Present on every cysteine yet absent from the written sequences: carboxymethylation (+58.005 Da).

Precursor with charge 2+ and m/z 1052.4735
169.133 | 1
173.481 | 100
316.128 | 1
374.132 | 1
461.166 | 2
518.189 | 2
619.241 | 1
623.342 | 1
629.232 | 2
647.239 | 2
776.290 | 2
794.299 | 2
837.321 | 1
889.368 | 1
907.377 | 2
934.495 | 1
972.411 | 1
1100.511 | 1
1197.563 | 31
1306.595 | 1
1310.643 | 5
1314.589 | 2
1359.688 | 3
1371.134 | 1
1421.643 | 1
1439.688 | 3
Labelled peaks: {"1197.563": "y(11)+", "1310.643": "y(12)+", "1439.688": "y(13)+", "776.290": "b(6)-H2O+", "461.166": "b(4)-H2O+", "794.299": "b(6)+", "518.189": "internal-DSWE", "907.377": "b(7)+", "889.368": "b(7)-H2O+", "623.342": "y(5)+", "1100.511": "y(10)+", "374.132": "b(3)-H2O+"}
Candidate: EFDSWELPSSSTDFDLTK
Confidence in the match: 0.90
Monoisotopic mass: 2102.9320 Da
Share of listed intensity explained: 31%
Bond coverage: 5 of 17
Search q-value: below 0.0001
Residues the ladder does not order: E1-W5, S9-D13, F14-K18

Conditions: The sample material stems from Sus scrofa. Sample details: material: vocal fold; treatment: decellularized. Digestion was done with trypsin. MS used: Orbitrap Fusion.